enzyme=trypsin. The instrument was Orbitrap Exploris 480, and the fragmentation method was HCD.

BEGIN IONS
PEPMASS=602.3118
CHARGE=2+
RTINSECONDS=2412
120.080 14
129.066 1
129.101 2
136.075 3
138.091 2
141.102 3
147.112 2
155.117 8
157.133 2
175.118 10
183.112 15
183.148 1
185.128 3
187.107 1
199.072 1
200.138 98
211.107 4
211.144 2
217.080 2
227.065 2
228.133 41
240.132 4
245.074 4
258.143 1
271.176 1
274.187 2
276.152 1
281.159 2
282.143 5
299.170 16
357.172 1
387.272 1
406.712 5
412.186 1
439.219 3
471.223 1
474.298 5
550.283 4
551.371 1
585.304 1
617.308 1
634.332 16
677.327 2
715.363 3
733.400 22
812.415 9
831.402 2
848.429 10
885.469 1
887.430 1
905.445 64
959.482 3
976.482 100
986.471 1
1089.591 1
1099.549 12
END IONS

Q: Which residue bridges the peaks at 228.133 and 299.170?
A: The distance between the peaks is 71.037, which fits the residue mass of alanine (A), 71.037.

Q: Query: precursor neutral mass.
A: (m/z − 1.00728) × 2 = 1202.609 Da.

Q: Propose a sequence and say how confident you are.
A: NLAGDVC(cam)SIVR (99%)

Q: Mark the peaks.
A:
129.066 int AG
157.133 int LA-CO
175.118 y1
185.128 int LA
200.138 a2
211.107 b2-NH3
228.133 b2
271.176 a3
274.187 y2
281.159 b3-H2O
282.143 b3-NH3
299.170 b3
387.272 y3
471.223 b5
474.298 y4
617.308 y5-NH3
634.332 y5
733.400 y6
831.402 y7-NH3
848.429 y7
887.430 y8-H2O
905.445 y8
976.482 y9

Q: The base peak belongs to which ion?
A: For m/z 976.482, the assignment is y9: the last 9 residues (AGDVCSIVR), charge 1+.